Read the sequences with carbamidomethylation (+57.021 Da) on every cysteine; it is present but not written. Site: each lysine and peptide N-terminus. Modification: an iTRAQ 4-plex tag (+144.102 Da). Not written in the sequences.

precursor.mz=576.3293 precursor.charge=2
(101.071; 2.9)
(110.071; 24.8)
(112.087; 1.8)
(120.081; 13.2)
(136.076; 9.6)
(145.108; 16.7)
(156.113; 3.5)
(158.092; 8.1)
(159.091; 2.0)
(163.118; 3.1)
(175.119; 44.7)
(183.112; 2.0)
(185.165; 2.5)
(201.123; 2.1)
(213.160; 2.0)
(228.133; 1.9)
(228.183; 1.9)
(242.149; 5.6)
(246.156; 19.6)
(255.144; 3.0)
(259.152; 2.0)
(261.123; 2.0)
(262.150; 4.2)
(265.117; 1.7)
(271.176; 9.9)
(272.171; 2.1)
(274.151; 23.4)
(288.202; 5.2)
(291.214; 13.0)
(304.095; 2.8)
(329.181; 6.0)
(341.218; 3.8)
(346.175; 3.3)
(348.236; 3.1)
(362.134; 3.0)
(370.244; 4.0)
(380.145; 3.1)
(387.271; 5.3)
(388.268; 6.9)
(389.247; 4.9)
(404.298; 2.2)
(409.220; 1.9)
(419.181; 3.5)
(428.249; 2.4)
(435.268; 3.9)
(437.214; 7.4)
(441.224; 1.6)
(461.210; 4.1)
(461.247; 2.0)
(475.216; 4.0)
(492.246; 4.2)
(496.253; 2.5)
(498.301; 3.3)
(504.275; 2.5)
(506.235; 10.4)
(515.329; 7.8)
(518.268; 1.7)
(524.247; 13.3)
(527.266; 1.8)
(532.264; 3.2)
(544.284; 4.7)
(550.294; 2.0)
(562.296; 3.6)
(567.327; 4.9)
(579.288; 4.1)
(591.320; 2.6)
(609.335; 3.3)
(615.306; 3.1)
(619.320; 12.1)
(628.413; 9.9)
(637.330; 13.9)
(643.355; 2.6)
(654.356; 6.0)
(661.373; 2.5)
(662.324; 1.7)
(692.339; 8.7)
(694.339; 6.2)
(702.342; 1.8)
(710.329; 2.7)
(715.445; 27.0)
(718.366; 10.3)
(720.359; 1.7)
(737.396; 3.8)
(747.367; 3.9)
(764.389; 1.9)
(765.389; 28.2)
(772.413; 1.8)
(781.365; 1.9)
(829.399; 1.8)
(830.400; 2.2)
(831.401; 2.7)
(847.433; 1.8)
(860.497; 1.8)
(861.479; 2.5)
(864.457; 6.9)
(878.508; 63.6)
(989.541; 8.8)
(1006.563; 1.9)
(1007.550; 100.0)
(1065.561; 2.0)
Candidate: EYSLQVLR, probability 0.99
PTMs: only the fixed ones
Formula: C49[13C]3H86N13[15N]O15
Mass error: -2.4 ppm
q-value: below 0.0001
From protein: Serine hydroxymethyltransferase, mitochondrial (Shmt2, Q9CZN7)
Location: 349-356
Measured neutral mass: 1150.644 Da
Order not shown by the fragments: none
What each peak is:
175.119 → y1
288.202 → y2
387.271 → y3
515.329 → y4
628.413 → y5
715.445 → y6
878.508 → y7
274.151 → b1
437.214 → b2
524.247 → b3
637.330 → b4
765.389 → b5
864.457 → b6
158.092 → y1-NH3
271.176 → y2-NH3
370.244 → y3-NH3
498.301 → y4-NH3
860.497 → y7-H2O
861.479 → y7-NH3
506.235 → b3-H2O
619.320 → b4-H2O
847.433 → b6-NH3
246.156 → a1
409.220 → a2
496.253 → a3
609.335 → a4
737.396 → a5
567.327 → parent-H2O++
183.112 → int(SL-H2O)
185.165 → int(VL-CO)
201.123 → int(SL)
213.160 → int(VL)
228.133 → int(QV)
242.149 → int(LQ)
329.181 → int(SLQ)
341.218 → int(LQV)
428.249 → int(SLQV)
492.246 → int(YSLQ)
101.071 → immonium Q
112.087 → immonium R-NH3
136.076 → immonium Y
145.108 → cleaved tag

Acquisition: The sample material stems from Mus musculus. The sample: material: sperm; itraq mix: Cmtm4 knockout and wild type. Proteins were proteolysed with trypsin. Spectrometer: Q Exactive.